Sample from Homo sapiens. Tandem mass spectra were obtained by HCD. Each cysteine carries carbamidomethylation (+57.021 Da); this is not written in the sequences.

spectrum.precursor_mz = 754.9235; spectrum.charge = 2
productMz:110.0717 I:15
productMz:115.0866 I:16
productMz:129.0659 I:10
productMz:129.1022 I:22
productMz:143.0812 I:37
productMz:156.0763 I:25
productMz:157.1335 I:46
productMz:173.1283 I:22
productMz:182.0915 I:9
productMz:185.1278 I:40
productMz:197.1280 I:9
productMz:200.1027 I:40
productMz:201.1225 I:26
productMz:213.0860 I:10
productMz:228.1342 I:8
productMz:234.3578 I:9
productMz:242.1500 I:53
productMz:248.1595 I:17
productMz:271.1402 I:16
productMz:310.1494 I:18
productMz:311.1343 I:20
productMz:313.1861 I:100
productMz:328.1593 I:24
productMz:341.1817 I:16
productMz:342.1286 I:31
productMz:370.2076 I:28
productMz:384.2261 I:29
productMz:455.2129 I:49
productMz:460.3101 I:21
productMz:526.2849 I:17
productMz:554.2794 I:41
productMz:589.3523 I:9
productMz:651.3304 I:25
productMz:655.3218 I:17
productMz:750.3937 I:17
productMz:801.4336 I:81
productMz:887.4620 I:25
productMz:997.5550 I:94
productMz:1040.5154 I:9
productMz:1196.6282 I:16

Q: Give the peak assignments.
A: [(248.1595, "y2 +TK"), (460.3101, "y4 +LV"), (589.3523, "y5 +E"), (801.4336, "y7 +PD"), (997.5550, "y9 +PV"), (185.1278, "b2 +AL"), (313.1861, "b3 +Q"), (384.2261, "b4 +A"), (129.1022, "y1-H2O"), (157.1335, "a2"), (328.1593, "QAQ internal"), (342.1286, "PDE internal"), (455.2129, "PDEL internal"), (554.2794, "PDELV internal"), (651.3304, "PVPDEL internal")]

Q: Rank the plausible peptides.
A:
1. ALQAQPVPDELVTK (confident, 99%)

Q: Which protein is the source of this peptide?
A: Ankyrin-1 (ANK1, P16157), residues 1107 to 1120.

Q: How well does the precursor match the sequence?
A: theoretical_mz=754.9196; error=+5.2 ppm.